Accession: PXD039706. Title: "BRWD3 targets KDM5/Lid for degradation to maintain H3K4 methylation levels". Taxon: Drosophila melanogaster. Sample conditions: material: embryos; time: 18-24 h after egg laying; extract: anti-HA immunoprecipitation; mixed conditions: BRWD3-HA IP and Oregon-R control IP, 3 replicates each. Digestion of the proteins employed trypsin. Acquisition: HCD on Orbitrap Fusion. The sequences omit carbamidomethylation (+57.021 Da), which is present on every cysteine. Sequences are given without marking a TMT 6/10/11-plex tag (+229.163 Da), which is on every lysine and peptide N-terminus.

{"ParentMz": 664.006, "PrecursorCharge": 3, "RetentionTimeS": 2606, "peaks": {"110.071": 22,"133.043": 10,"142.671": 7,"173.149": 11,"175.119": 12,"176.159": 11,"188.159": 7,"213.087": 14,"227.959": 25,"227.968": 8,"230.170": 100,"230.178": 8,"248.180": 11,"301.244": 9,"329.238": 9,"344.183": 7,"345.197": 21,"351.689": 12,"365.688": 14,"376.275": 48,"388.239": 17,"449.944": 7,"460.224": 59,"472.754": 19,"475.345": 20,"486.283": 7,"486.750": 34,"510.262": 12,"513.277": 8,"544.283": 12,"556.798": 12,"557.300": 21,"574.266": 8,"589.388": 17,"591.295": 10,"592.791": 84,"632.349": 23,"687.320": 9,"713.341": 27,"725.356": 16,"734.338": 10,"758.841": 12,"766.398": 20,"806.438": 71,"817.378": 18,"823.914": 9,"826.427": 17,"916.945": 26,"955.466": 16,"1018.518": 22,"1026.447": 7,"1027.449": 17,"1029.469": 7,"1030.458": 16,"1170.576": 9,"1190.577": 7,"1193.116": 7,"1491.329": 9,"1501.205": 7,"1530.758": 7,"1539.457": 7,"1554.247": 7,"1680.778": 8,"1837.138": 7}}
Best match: DDNRLEPDGCNVK
Estimated confidence: 99%
Formula: C76[13C]8H138N22[15N]2O29S; Monoisotopic mass: 1988.9991 Da; Share of listed intensity explained: 52%; Backbone bonds with an ion: 9 of 12; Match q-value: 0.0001; Source protein: Large ribosomal subunit protein uL16 (RpL10, O61231); Location: 186-198; Organism: Drosophila melanogaster; Residues whose order the peaks leave open: L5-E6, P7-D8, G9-C10
Marked peaks: 133.043 (Imm-C(cam)), 213.087 (internal PD), 230.170 (cleaved tag), 345.197 (b1), 365.688 (b4++), 376.275 (y1), 460.224 (b2), 475.345 (y2), 486.750 (b6++), 513.277 (internal NRLE), 574.266 (b3), 589.388 (y3), 592.791 (b8++), 713.341 (b4-NH3), 806.438 (y5), 826.427 (b5-NH3), 955.466 (b6-NH3), 1018.518 (y7)